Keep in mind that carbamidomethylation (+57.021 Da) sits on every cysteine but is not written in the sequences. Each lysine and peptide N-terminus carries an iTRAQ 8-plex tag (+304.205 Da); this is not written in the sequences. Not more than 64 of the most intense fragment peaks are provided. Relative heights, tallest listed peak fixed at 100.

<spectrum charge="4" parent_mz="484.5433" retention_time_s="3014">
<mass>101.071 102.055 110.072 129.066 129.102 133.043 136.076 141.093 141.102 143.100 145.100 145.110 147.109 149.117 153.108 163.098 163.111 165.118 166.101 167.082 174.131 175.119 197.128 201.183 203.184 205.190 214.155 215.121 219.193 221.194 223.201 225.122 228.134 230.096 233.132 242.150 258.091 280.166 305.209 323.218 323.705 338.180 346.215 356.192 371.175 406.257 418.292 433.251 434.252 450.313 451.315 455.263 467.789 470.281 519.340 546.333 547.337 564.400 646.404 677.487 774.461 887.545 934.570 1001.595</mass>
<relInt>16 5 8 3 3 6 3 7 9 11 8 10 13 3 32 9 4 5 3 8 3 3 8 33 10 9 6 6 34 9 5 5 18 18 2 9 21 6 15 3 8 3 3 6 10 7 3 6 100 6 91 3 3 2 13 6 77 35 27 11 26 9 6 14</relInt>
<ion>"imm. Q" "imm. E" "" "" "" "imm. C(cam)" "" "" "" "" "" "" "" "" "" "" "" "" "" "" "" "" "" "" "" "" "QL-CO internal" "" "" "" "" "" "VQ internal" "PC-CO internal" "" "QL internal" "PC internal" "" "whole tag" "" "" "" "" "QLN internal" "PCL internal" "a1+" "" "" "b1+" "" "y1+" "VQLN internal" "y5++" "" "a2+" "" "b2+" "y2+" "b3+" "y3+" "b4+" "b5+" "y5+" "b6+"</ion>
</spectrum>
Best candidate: EIVQLNPCLIK 99%
Modified residues: only the fixed ones; Molecular formula: C73[13C]14H151N21[15N]2O23S; Calculated monoisotopic mass: 1934.1484 Da; Matched intensity: 64%; Cleavages seen: 9 of 10; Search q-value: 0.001

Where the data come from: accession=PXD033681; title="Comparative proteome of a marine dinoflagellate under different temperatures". organism=Prorocentrum donghaiense. Experimental condition: material: cells; medium: K medium in filtered seawater (30 psu); itraq mix: 19, 22, 25 and 28 °C, two biological replicates each. Digest: trypsin. Instrument and fragmentation method: Q Exactive, HCD.